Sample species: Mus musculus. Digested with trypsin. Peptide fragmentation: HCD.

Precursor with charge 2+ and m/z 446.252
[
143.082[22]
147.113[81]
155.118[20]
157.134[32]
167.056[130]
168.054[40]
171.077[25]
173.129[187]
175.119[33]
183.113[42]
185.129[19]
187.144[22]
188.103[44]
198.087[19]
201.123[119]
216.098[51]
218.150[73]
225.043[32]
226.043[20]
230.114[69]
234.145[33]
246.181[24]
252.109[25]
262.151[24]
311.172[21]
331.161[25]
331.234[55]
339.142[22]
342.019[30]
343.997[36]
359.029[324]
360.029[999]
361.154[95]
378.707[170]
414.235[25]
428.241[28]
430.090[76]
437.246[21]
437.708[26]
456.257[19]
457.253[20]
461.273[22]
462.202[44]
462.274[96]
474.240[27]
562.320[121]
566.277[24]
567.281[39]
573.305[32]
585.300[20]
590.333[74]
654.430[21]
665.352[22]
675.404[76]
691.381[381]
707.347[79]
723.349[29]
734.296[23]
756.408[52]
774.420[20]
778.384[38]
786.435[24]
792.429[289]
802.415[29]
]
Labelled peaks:
- y1, 147.113
- a2, 173.129
- b2-H2O, 183.113
- b2, 201.123
- y2, 218.150
- internal-TTQ, 331.161
- y3, 331.234
- internal-TQM, 361.154
- precursor-H2O^2+, 437.246
- internal-TTQM, 462.202
- y4, 462.274
- internal-TQMI, 474.240
- y5-NH3, 573.305
- y5, 590.333
- y6, 691.381
- y7-H2O, 774.420
- y7, 792.429
ID: VTTQMIAK
Match confidence: 0.99
Chemical formula: C38H70N10O12S; Calculated monoisotopic mass: 890.4895 Da; Explained intensity: 35%; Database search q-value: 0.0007; Protein match: MORC family CW-type zinc finger protein 4 (Morc4, Q8BMD7); Measured neutral mass: 890.489 Da